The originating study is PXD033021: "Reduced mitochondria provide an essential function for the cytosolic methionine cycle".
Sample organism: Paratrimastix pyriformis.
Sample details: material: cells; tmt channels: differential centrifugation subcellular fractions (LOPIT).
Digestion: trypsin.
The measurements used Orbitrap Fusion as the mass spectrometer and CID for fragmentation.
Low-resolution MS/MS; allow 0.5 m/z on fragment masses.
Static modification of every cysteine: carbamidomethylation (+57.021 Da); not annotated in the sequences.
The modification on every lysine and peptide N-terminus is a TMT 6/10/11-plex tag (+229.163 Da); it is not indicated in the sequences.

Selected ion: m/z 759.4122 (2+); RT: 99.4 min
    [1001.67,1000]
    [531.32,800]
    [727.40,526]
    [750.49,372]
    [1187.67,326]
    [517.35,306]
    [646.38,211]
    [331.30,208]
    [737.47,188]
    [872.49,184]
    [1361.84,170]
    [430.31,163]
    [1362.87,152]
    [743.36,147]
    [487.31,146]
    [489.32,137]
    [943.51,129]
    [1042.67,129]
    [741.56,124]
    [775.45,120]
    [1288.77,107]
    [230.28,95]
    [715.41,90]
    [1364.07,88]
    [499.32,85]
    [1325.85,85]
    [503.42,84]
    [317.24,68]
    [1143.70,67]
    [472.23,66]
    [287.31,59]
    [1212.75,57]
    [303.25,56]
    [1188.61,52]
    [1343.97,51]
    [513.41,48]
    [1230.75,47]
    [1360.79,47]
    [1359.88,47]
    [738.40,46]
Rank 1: TWPQ(deam)EAVTSIR
Reliability: high, 98%
Chemical formula: C65[13C]4H109N16[15N]O21
Monoisotopic mass: 1516.8088 Da
Bonds covered: 8 of 10
Source protein: Uncharacterized protein (PAPYR_6440, A0ABQ8UF94)
Taxon: Paratrimastix pyriformis
Precursor neutral mass: 1516.810 Da
Residues the ladder does not order: P3-Q4, I10-R11
Peak identities: 303.25 -> a1 | 331.30 -> b1 | 489.32 -> a2 | 499.32 -> b2-H2O | 517.35 -> b2 | 646.38 -> y6 | 715.41 -> a4 | 743.36 -> b4 | 750.49 -> precursor-H2O(2+) | 775.45 -> y7 | 872.49 -> b5 | 943.51 -> b6 | 1001.67 -> y9 | 1042.67 -> b7 | 1143.70 -> b8 | 1187.67 -> y10 | 1188.61 -> y10 M+1 | 1212.75 -> b9-H2O | 1230.75 -> b9 | 1325.85 -> b10-H2O